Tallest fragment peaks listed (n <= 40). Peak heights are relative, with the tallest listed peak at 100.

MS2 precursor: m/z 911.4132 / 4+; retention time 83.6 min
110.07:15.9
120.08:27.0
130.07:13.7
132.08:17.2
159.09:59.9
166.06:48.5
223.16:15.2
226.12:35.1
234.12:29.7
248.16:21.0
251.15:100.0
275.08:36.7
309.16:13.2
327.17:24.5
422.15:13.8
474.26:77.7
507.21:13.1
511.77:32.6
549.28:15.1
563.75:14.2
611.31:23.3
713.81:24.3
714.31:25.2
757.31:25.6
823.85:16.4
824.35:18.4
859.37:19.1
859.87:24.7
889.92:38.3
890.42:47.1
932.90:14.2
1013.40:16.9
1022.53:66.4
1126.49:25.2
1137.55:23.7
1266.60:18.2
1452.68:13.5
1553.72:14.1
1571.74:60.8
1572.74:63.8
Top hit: NC[Carbamidomethyl]FPHHGYIWNYGAFPQTWEDPSQVHPETK
Conf.: high
Other candidates: none found
Elemental formula: C168H224N44O47S; Source protein: Inorganic pyrophosphatase (A0A0F7SJ82); Residues: 83-112; Order not shown by the fragments: N1-C2, P4-Y8, W10-N11, Y12-G13, P16-Q17, P22-V25, P27-E28, T29-K30
Peak assignments:
110.07:15.9 imm(H)
120.08:27.0 imm(F)
130.07:13.7 ?
132.08:17.2 ?
159.09:59.9 imm(W)
166.06:48.5 ?
223.16:15.2 ?
226.12:35.1 PQ internal
234.12:29.7 ?
248.16:21.0 y2
251.15:100.0 ?
275.08:36.7 b2
309.16:13.2 PQT-H2O internal
327.17:24.5 PQT internal
422.15:13.8 b3
474.26:77.7 y4
507.21:13.1 b8^2
511.77:32.6 y9^2
549.28:15.1 PSQVH internal
563.75:14.2 b9^2
611.31:23.3 y5
713.81:24.3 b11^2
714.31:25.2 b11^2+i
757.31:25.6 PQTWED internal
823.85:16.4 b13^2
824.35:18.4 b13^2+i
859.37:19.1 b14^2
859.87:24.7 b14^2+i
889.92:38.3 y15^2
890.42:47.1 y15^2+i
932.90:14.2 b15^2
1013.40:16.9 b8
1022.53:66.4 y9
1126.49:25.2 b9
1137.55:23.7 y10
1266.60:18.2 y11
1452.68:13.5 y12
1553.72:14.1 y13
1571.74:60.8 ?
1572.74:63.8 ?

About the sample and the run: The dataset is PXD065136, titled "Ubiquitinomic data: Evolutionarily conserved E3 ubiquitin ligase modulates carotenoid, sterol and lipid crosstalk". Organism of origin: Phaffia rhodozyma. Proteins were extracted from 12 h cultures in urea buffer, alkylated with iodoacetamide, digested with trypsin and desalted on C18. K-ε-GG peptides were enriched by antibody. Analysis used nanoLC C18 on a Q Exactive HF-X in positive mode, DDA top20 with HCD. Digest: trypsin. Setup: Q Exactive HF-X, HCD.